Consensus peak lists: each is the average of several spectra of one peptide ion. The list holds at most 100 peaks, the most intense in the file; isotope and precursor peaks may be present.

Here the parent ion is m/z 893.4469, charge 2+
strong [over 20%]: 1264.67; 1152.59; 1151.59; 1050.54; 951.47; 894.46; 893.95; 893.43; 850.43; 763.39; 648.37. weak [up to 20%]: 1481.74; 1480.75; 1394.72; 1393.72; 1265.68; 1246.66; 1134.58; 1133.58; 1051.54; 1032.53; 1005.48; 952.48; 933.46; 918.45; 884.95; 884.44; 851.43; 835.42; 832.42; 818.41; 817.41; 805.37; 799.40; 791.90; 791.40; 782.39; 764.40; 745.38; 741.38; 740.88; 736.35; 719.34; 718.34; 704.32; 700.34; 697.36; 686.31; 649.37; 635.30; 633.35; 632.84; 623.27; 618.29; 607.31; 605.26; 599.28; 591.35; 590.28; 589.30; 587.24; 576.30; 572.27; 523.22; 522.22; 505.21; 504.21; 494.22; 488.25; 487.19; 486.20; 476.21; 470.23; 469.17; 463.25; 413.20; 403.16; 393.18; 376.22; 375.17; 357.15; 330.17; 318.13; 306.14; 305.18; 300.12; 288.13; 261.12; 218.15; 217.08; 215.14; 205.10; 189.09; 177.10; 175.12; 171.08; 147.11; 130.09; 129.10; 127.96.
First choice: GFTSEITVTSN[Deamidated]GKSASAK
Probability correct: 99%
Modifications: deamidation on N11; Cleavages seen: 16 of 17; Protein's organism: Escherichia coli
Peak identities: y1-H2O 129.10 | y1-NH3 130.09 | y1 147.11 | int(TS-H2O) 171.08 | a2 177.10 | int(TS) 189.09 | b2 205.10 | int(IT) 215.14 | int(SE) 217.08 | y2 218.15 | b3-H2O 288.13 | int(TSE-H2O) 300.12 | y3 305.18 | b3 306.14 | int(TSE) 318.13 | int(SEI) 330.17 | b4-H2O 375.17 | y4 376.22 | b4 393.18 | y5 463.25 | a5 494.22 | b5-H2O 504.21 | b5-H2O 13C 505.21 | b5 522.22 | b5 13C 523.22 | y12++ 576.30 | y6 591.35 | a6 607.31 | y13++ 632.84 | y13++ 13C 633.35 | b6 635.30 | y7 648.37 | y7 13C 649.37 | y14++ 697.36 | b7-H2O 718.34 | b7-H2O 13C 719.34 | b7 736.35 | y15++ 740.88 | y15++ 13C 741.38 | y8-H2O 745.38 | y8 763.39 | y8 13C 764.40 | y16-H2O++ 782.39 | y16++ 791.40 | y16++ 13C 791.90 | b8-H2O 817.41 | b8-H2O 13C 818.41 | y9-H2O 832.42 | b8 835.42 | y9 850.43 | y9 13C 851.43 | p-H2O++ 884.44 | p-H2O++ 13C 884.95 | b9-H2O 918.45 | y10-H2O 933.46 | y10 951.47 | y10 13C 952.48 | b10-H2O 1005.48 | y11-H2O 1032.53 | y11 1050.54 | y11 13C 1051.54 | y12-H2O 1133.58 | y12-H2O 13C 1134.58 | y12 1151.59 | y12 13C 1152.59 | y13-H2O 1246.66 | y13 1264.67 | y13 13C 1265.68 | y14 1393.72 | y14 13C 1394.72 | y15 1480.75 | y15 13C 1481.74

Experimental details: organism=Escherichia coli. Fragment ions were generated by HCD.